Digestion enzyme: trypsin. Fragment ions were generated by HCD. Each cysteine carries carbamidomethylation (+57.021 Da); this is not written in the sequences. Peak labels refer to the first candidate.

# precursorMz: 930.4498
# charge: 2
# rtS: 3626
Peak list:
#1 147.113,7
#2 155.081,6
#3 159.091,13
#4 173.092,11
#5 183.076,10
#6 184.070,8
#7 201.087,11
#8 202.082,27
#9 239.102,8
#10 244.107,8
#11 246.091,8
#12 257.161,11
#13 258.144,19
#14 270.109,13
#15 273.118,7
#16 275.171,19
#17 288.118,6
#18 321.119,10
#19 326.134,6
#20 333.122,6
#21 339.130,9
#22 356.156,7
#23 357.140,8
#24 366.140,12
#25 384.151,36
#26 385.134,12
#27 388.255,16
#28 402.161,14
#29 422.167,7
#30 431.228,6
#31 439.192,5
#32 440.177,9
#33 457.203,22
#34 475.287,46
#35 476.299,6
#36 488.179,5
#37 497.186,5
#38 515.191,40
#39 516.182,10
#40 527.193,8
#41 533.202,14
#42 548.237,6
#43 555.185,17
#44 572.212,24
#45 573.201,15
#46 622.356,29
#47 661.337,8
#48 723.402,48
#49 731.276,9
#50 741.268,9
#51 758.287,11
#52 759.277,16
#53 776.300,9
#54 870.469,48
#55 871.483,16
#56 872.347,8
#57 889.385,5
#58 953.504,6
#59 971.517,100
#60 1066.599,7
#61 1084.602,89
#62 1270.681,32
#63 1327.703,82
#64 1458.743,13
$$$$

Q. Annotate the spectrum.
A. y1 (147.113); y2 (275.171); y3 (388.255); y4 (475.287); y5 (622.356); y6 (723.402); y7 (870.469); y8 (971.517); y9 (1084.602); y10 (1270.681); y11 (1327.703); y12 (1458.743); b2 (201.087); b3 (288.118); b4 (402.161); b5 (533.202); b7 (776.300); b8 (889.385); y2-H2O (257.161); y2-NH3 (258.144); y8-H2O (953.504); y9-H2O (1066.599); b2-H2O (183.076); b3-H2O (270.109); b4-H2O (384.151); b4-NH3 (385.134); b5-H2O (515.191); b6-H2O (572.212); b6-NH3 (573.201); b7-H2O (758.287); b7-NH3 (759.277); a2 (173.092); int SN-H2O (184.070); int SN (202.082); int GW (244.107); int NM (246.091); int ASN (273.118); int SNM (333.122); imm. W (159.091)

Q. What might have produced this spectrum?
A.
#1 EASNMGWLTFTFSLQK	confident, 99%

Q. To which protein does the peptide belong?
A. Protein flightless-1 homolog (FLII, Q13045), residues 991 to 1006.

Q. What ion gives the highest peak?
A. Ion y8 is the peak at m/z 971.517: the last 8 residues (TFTFSLQK), charge 1+.